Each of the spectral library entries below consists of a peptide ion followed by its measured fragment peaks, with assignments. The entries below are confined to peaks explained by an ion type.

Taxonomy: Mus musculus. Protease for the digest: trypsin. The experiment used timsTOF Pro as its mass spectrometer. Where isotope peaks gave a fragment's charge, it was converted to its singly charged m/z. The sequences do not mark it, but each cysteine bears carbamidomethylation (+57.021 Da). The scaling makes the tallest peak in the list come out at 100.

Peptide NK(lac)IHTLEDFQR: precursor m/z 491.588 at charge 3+
352.200	2	IHT internal
450.249	5	y3
465.280	1	IHTL internal
514.255	3	y8-H2O^2+
565.272	15	y4
565.310	2	b4
666.358	3	b5
670.852	2	y10-H2O^2+
694.316	21	y5
762.424	2	b6-NH3
807.404	6	y6
908.449	8	y7
908.478	5	b7
1045.506	6	y8
1140.583	15	y9-H2O
1158.595	37	y9
1358.712	17	y10
1472.753	100	prec
Confidence: very likely, 90%

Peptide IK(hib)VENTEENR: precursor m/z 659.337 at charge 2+
328.224	5	b2
427.293	4	b3
556.331	2	b4
648.294	2	y5
762.333	3	y6
891.380	10	y7
990.450	20	y8
1204.580	7	y9
1317.664	100	prec
Confidence: very likely, 90%

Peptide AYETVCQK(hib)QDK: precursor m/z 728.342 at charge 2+
364.155	3	b3
390.194	3	y3
446.711	4	y6^2+
465.204	2	b4
546.253	11	b5-H2O
564.267	4	b5
604.328	11	y4
732.393	5	y5
892.421	40	y6
991.487	11	y7
1092.532	16	y8
1221.578	11	y9
1455.682	100	prec
Confidence: very likely, 85%

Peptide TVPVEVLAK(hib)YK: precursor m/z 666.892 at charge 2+
310.176	4	y2
326.173	2	PVE internal
524.305	1	y3
526.294	1	b5
595.350	5	y4
607.347	2	b6-H2O
708.432	8	y5
807.500	9	y6
936.542	30	y7
1035.602	5	y8
1132.661	100	y9
Confidence: very likely, 90%

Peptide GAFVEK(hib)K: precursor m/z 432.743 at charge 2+
276.132	4	b3
361.244	4	y2
443.250	1	VEK(hib) internal
472.275	10	y3-H2O
490.286	47	y3
504.240	2	b5
571.342	4	y4-H2O
589.353	66	y4
690.378	1	a6
718.375	3	b6
736.422	100	y5
Confidence: very likely, 90%